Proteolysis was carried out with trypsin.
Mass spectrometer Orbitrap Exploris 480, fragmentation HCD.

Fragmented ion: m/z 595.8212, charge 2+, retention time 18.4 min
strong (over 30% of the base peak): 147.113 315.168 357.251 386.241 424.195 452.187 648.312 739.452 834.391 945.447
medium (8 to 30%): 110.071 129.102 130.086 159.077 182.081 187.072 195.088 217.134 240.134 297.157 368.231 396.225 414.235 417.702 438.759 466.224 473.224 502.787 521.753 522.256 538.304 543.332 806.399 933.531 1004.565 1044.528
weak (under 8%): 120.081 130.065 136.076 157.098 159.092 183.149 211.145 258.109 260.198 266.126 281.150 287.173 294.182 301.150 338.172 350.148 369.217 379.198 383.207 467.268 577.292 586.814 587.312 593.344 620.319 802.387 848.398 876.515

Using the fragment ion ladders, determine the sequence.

The precursor, m/z 595.8212 with charge state 2+, has neutral mass 1189.628 Da.

The y series is read from the C-terminus and starts from water plus a proton (19.018):
y1 147.113: +128.095 = K
y2 260.198: +113.085 = L/I
y3 357.251: +97.053 = P
y4 543.332: +186.081 = W
y6 739.452: +196.120 = possibly P + V (order not shown)
y7 876.515: +137.063 = H
y8 933.531: +57.016 = G
y9 1004.565: +71.034 = A
Subtracting the last y ion from MH+: 186.07 = possibly W, or A + D, or E + G (order not shown)

Reading the b ions from the N-terminus, with a proton (1.007) as the start:
b? 187.072: +186.065 = possibly W, or A + D, or E + G (order not shown)
b? 258.109: +71.037 = A
b? 452.187: +194.078 = possibly G + H (order not shown)
b? 648.312: +196.125 = possibly P + V (order not shown)
b? 834.391: +186.079 = W
b? 1044.528: +210.137 = possibly L/I + P (order not shown)
MH+ - H2O - last b ion: 128.10 = K

The steps fix {186.065}AGH{196.125}WPLK, where a mass stands for residues that they leave open. L is written for L/I.

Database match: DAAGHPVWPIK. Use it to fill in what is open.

- DA: calculated 186.064, observed 186.065
- PV: calculated 196.121, observed 196.125
Peptide mass: 1189.624 Da (calculated).

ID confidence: high, 99%
Fragment matches:
110.071,imm H
129.102,y_1-H2O
130.086,y_1-NH3
147.113,y_1
159.077,a_2
159.092,imm W
183.149,int. PI-CO
187.072,b_2
195.088,int. GH
211.145,int. PI
258.109,b_3
260.198,y_2
266.126,int. AGH
357.251,y_3
383.207,int. PVW
417.702,b_8(2+)
424.195,a_5
438.759,y_7(2+)
452.187,b_5
466.224,b_9(2+)
467.268,y_8(2+)
502.787,y_9(2+)
538.304,y_10(2+)
543.332,y_4
586.814,precursor-H2O(2+)
587.312,precursor-NH3(2+)
593.344,int. PVWPI
620.319,a_7
648.312,b_7
739.452,y_6
806.399,a_8
834.391,b_8
876.515,y_7
933.531,y_8
1004.565,y_9
1044.528,b_10